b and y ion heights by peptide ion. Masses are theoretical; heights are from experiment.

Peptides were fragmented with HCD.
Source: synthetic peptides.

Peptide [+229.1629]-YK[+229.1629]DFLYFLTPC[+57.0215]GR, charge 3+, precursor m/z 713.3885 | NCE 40
175.119 19 y1+
232.140 6 y2+
245.116 3 y4++
375.749 2 b2++
392.171 4 y3+
393.234 7 b1+
433.263 100 b3++
489.224 27 y4+
506.797 30 b4++
563.339 40 b5++
590.271 16 y5+
644.871 41 b6++
703.356 18 y6+
718.405 17 b7++
774.947 6 b8++
825.471 2 b9++
850.424 19 y7+
865.518 9 b3+
873.466 3 y12++
982.523 2 b12++
1012.587 6 b4+
1013.487 19 y8+
1125.671 5 b5+
1126.571 7 y9+
1273.640 15 y10+
1288.734 3 b6+
1388.667 3 y11+

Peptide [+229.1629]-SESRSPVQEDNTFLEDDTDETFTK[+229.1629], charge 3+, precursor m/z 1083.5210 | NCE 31
376.276 33 y1+
477.323 17 y2+
672.833 100 b10++
725.440 17 y4+
780.379 33 b12++
853.913 50 b13++
854.482 50 y5+
910.455 50 b14++
969.509 17 y6+
974.976 50 b15++
1032.490 67 b16++
1070.557 33 y7+
1090.003 50 b17++
1185.584 33 y8+
1198.040 50 b19++
1262.562 17 b20++
1300.611 17 y9+
1429.653 33 y10+

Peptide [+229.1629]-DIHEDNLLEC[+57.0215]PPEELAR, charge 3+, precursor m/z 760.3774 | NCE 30
175.119 6 y1+
246.156 1 y2+
298.174 6 b3++
345.197 14 b1+
357.693 4 y6++
359.240 3 y3+
362.695 6 b4++
406.219 19 y7++
420.208 19 b5++
458.281 13 b2+
477.230 100 b6++
486.234 4 y8++
488.283 5 y4+
533.772 64 b7++
590.314 11 b8++
595.340 8 b3+
617.325 2 y5+
654.835 15 b9++
714.378 16 y6+
720.861 2 y12++
724.383 3 b4+
734.851 4 b10++
811.431 44 y7+
839.410 4 b5+
953.453 6 b6+
971.461 19 y8+
1066.537 6 b7+
1100.504 21 y9+
1179.621 2 b8+
1213.588 10 y10+
1308.663 3 b9+
1326.672 1 y11+
1440.715 2 y12+

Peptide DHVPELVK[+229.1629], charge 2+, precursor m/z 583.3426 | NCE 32
253.093 69 b2+
352.162 52 b3+
376.276 12 y1+
407.765 5 y5++
457.300 2 y6++
475.344 7 y2+
588.428 7 y3+
717.471 3 y4+
814.524 100 y5+
913.592 7 y6+

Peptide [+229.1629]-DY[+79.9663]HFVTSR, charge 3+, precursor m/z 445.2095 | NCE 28
175.119 9 y1+
262.151 6 y2+
305.171 4 y5++
345.197 31 b1+
363.147 100 b3++
363.199 60 y3+
373.701 4 y6++
436.681 34 b4++
462.267 77 y4+
486.215 10 b5++
495.216 22 y7++
536.739 1 b6++
580.255 1 b7++
588.227 8 b2+
609.336 49 y5+
725.286 32 b3+
872.354 1 b4+

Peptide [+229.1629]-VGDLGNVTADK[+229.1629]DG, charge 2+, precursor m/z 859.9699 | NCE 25
329.239 17 b1+
386.260 3 b2+
501.287 68 b3+
548.324 58 y3+
614.371 12 b4+
663.351 6 y4+
671.393 5 b5+
734.388 4 y5+
764.940 12 b11++
785.435 8 b6+
822.454 100 b12++
835.436 13 y6+
884.504 13 b7+
934.504 4 y7+
985.552 5 b8+
1048.547 3 y8+
1056.589 4 b9+
1105.569 8 y9+
1171.616 32 b10+
1218.653 35 y10+

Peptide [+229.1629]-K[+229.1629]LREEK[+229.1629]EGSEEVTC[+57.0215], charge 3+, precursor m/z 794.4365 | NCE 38
179.048 100 y1+
280.096 74 y2+
428.810 9 b3++
493.332 5 b4++
557.853 14 b5++
587.428 10 b1+
801.003 12 b7++
829.514 5 b8++
937.551 40 b10++
1002.072 81 b11++
1051.607 16 b12++

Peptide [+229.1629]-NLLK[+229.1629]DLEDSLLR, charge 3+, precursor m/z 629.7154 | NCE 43
175.119 100 y1+
288.203 8 y2+
302.177 1 y5++
344.213 45 b1+
401.287 4 y3+
457.297 29 b2+
464.323 11 b4++
488.319 85 y4+
521.837 54 b5++
570.381 15 b3+
578.379 9 b6++
603.346 14 y5+
642.900 9 b7++
659.382 2 y9++
700.414 42 b8++
715.924 4 y10++
732.389 4 y6+
743.930 19 b9++
772.466 4 y11++
800.472 4 b10++
845.473 20 y7+
857.014 7 b11++
960.500 5 y8+

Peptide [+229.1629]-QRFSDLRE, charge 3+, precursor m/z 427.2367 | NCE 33
120.081 15 immonium F
148.060 3 y1+
257.669 11 b2++
304.162 3 y2+
331.203 1 b3++
358.229 7 b1+
374.719 3 b4++
417.246 56 y3+
432.232 100 b5++
461.741 2 y7++
488.774 6 b6++
532.273 7 y4+
619.305 11 y5+
766.373 5 y6+